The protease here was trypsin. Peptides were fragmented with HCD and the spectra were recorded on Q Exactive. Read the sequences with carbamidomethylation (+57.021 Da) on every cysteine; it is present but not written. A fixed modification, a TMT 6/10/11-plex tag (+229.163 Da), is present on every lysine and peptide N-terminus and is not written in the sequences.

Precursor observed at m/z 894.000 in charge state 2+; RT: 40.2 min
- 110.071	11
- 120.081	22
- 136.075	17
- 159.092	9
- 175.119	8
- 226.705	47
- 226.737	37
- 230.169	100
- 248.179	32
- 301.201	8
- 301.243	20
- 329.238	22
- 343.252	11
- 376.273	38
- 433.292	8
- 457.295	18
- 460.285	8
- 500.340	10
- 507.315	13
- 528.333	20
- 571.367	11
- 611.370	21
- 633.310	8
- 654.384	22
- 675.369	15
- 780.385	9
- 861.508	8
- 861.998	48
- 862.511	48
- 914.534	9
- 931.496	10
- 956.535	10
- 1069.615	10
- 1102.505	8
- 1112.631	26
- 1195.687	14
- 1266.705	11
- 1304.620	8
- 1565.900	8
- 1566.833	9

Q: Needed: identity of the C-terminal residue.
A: Lysine, i.e. K.

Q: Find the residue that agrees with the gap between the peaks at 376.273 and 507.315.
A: Peak-to-peak difference 131.042; matches methionine (M), residue mass 131.040.

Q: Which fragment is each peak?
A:
230.17 tag ion
862.51 prec-CH4SO^2+ isotope
862.00 prec-CH4SO^2+
376.27 y1
1112.63 y7
329.24 b1
120.08 imm(F)
654.38 y3
611.37 b4-CH4SO
301.24 a1
528.33 b3
457.30 b2
675.37 b4
1195.69 y8-CH4SO
507.32 y2
1266.71 y9-CH4SO
956.54 b7-CH4SO
500.34 a3
1069.62 b8-CH4SO
914.53 y5

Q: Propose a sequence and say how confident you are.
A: VQAM(ox)PTFIFMK
Est. probability: 99%
Close rivals: nothing close

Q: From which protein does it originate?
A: Thioredoxin H3 (TRX3, Q42403), residues 78 to 88.

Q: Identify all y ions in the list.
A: y1, y2, y3, y5 and y7.

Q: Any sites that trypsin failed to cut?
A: Missed sites: 0.